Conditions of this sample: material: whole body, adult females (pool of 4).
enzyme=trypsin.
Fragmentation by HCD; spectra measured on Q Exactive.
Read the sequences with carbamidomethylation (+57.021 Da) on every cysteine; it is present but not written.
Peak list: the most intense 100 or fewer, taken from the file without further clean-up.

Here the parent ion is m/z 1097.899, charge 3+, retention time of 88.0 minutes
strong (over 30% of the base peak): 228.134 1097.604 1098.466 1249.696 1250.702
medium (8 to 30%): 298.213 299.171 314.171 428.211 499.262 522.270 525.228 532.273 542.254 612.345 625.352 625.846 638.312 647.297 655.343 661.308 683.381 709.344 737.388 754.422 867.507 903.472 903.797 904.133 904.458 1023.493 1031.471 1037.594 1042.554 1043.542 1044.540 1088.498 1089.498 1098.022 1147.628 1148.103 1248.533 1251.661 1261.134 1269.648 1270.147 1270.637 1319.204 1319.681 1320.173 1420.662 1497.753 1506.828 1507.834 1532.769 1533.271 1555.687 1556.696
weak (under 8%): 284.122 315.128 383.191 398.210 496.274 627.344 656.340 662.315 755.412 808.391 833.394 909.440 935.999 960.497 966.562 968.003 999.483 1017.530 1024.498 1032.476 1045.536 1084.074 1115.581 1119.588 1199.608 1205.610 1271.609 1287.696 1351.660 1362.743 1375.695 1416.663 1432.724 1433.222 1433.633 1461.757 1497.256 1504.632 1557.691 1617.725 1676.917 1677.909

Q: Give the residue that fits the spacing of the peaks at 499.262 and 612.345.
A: With a residue mass of 113.084, leucine or isoleucine (L/I) matches the gap of 113.083.

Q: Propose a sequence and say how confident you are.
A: NIAENLVEDGATLQM[Oxidation]GIGSIPDAVLAALTNHK
Estimated probability: 99%

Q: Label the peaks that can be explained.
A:
1249.70 y12
1250.70 y12 13C
228.13 b2
1506.83 y15
754.42 b7
625.35 y12 2+
655.34 b6
299.17 b3
1270.15 y25 2+ 13C
1533.27 y30 2+ 13C
867.51 y8
1319.20 y26 2+
683.38 y6
1269.65 y25 2+
428.21 b4
1507.83 y15 13C
737.39 b7-NH3
638.31 b6-NH3
1147.63 y23 2+
499.26 y4
903.47 y18-H2O 2+
314.17 IAE internal
612.35 y5
1037.59 y10
525.23 b5-NH3
1261.13 y25-NH3 2+
1497.75 y29 2+ 13C
542.25 b5
1532.77 y30 2+
383.19 PDAV internal
1375.70 y27 2+
315.13 AEN internal
1676.92 y17
1677.91 y17 13C
1432.72 y28 2+
968.00 y19-NH3 2+
1433.22 y28 2+ 13C
398.21 y3
496.27 PDAVL internal
284.12 PDA internal
627.34 a6
1497.26 y29 2+
966.56 y9

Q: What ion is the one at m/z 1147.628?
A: The m/z 1147.628 peak is y23 2+, meaning the last 23 residues (GATLQMGIGSIPDAVLAALTNHK), charge 2+.

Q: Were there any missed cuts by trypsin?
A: No missed cleavages.